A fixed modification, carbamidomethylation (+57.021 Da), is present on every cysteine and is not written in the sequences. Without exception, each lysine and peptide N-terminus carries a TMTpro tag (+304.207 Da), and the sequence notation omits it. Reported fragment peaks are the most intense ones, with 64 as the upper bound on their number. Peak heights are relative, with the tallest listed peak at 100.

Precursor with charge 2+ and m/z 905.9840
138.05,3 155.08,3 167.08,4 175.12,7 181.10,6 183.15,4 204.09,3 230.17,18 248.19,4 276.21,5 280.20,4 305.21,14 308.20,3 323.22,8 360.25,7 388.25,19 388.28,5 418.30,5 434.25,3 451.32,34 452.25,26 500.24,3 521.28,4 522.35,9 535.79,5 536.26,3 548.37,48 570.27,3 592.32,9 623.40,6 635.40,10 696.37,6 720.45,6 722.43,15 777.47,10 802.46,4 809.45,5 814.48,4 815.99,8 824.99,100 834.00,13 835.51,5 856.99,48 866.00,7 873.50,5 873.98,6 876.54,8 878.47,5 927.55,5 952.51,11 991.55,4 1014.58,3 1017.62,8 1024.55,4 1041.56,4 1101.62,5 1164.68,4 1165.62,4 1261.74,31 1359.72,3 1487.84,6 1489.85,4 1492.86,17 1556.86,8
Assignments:
y_1 +K: 451.32
y_2 +P: 548.37
y_3 +S: 635.40
y_4 +S: 722.43
y_5 +I: 835.51
y_9: 1359.72
b_1 +M[Oxidation]: 452.25
b_3 +PF: 696.37
b_4 +L: 809.45
y_7-H3PO4: 1017.62
y_8-H3PO4: 1164.68
y_9-H3PO4: 1261.74
b_5-H3PO4: 878.47
b_6-H3PO4: 991.55
b_8-H3PO4: 1165.62
parent-H3PO4^2: 856.99
parent-CH4SO^2: 873.98
whole tag: 305.21
Sequence: M[Oxidation]PFLS[Phospho]ISSPK [99%]
Elemental formula: C67[13C]14H134N13[15N]4O24PS; Theoretical neutral mass: 1809.9597 Da; Cleavages seen: 8 of 9; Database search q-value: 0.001; Neutral mass: 1809.953 Da

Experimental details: Conditions of this sample: fraction: 6. Digestion was done with trypsin. Method used for fragmentation: HCD.